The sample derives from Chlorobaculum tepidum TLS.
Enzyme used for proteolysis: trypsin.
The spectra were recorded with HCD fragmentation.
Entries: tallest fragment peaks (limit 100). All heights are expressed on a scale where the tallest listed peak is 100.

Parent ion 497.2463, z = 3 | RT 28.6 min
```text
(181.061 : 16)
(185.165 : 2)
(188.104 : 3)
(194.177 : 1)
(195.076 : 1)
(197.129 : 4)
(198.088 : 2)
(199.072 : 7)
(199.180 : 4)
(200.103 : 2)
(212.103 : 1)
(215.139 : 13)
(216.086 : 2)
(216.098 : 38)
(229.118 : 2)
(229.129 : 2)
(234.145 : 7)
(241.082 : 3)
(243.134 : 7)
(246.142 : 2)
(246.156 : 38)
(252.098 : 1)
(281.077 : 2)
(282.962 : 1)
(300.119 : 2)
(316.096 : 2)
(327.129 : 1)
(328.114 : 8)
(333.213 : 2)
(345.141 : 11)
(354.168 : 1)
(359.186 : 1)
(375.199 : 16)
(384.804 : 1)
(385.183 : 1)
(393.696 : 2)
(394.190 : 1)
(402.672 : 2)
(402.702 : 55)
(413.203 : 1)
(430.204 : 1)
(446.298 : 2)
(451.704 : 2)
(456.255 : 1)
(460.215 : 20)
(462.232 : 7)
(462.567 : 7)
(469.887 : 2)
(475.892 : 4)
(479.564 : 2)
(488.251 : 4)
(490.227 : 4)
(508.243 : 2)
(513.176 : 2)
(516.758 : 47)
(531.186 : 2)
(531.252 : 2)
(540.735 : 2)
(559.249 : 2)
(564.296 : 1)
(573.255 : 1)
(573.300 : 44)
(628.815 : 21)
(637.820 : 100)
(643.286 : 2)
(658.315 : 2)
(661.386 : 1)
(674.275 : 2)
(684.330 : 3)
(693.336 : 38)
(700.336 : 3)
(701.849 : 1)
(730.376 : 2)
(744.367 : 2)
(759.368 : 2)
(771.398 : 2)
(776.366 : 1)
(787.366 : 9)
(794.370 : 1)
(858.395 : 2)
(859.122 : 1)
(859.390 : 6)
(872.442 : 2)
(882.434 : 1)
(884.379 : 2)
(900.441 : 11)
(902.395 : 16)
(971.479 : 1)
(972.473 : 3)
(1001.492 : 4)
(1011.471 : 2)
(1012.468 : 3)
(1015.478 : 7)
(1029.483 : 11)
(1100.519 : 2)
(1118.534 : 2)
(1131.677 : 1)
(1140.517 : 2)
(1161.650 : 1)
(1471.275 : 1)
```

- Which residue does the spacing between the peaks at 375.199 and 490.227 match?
  The step is 115.028; aspartate (D) has residue mass 115.027 and matches it.

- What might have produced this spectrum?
  SQEIIDSARDEAR
Chance of being right: 0.99

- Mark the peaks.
  188.104 (y3(2+)); 198.088 (b2-H2O); 199.072 (b2-NH3); 215.139 (int. EI-CO); 216.098 (b2); 229.118 (int. ID); 229.129 (y2-NH3); 243.134 (int. EI); 246.156 (y2); 327.129 (b3-H2O); 328.114 (b3-NH3); 345.141 (b3); 359.186 (y6(2+)); 375.199 (y3); 393.696 (y7-H2O(2+)); 394.190 (y7-NH3(2+)); 402.702 (y7(2+)); 430.204 (int. DSAR); 451.704 (y8-NH3(2+)); 460.215 (y8(2+)); 490.227 (y4); 508.243 (y9-NH3(2+)); 516.758 (y9(2+)); 564.296 (y10-H2O(2+)); 573.300 (y10(2+)); 628.815 (y11-H2O(2+)); 637.820 (y11(2+)); 658.315 (b12(2+)); 693.336 (y12-NH3(2+)); 700.336 (y6-NH3); 701.849 (y12(2+)); 787.366 (y7-NH3); 902.395 (y8-NH3); 1015.478 (y9-NH3)

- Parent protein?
  Gas vesicle protein (CT1907, Q8KB82), residues 73 to 85.

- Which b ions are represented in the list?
  b2, b3 and b12.

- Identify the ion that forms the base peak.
  The ion at m/z 637.820 is y11(2+), corresponding to the last 11 residues (EIIDSARDEAR), charge 2+.